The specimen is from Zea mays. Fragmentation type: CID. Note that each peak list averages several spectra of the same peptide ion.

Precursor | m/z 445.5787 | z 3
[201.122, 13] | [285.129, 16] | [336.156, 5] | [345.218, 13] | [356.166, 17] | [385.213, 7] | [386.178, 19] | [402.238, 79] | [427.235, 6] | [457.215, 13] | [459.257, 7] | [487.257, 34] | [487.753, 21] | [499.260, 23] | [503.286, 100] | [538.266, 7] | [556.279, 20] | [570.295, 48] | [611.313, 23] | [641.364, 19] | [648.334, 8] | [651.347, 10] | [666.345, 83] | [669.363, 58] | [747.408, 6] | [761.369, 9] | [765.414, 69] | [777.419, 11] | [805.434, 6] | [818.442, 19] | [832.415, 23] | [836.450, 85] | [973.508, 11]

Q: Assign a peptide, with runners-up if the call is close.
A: LTFHAVYTGGLR, 99%

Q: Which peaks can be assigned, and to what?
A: y3 at 345.22, y4 at 402.24, y5 at 503.29, y6 at 666.35, y7 at 765.41, y8 at 836.45, y9 at 973.51, y9 2+ at 487.26, y11 2+ at 611.31, b4 at 499.26, b5 at 570.30, b6 at 669.36, b7 at 832.42, y4-NH3 at 385.21, y6-H2O at 648.33, y7-H2O at 747.41, y8-H2O at 818.44, b6-H2O at 651.35, a6 at 641.36, FH internal at 285.13, FHA internal at 356.17, TFH internal at 386.18, TFHA internal at 457.22, y9 2+ isotope at 487.75